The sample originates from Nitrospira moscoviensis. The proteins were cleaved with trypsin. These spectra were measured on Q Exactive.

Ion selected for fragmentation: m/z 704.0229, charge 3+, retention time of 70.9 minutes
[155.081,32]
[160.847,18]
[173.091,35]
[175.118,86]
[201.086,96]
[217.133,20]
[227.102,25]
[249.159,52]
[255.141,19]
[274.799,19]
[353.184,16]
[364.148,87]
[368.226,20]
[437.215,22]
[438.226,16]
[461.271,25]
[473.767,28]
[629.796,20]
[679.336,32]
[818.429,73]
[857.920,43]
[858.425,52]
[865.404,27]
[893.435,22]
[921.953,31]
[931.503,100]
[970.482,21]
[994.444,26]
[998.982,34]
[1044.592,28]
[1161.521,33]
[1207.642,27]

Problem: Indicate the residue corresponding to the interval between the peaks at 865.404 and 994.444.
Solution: Observed difference: 129.040. Matching residue: glutamate (E). Residue mass: 129.043.

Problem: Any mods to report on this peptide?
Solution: Negative.

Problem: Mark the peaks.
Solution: y1 = 175.118; y3 = 437.215; y5 = 679.336; y7 = 865.404; y8 = 994.444; y14++ = 857.920; y15++ = 893.435; y16++ = 921.953; y17++ = 970.482; y18++ = 998.982; y14++ iso1 = 858.425

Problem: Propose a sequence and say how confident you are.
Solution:
- LGPGAPREPIQEADEIFDR: high, 99%
Looks chimeric with: AEYLLDLEAGSVK (2+), giving b2 = 201.086; b3 = 364.148; y5 = 461.271; b7 = 818.429; y9 = 931.503; y10 = 1044.592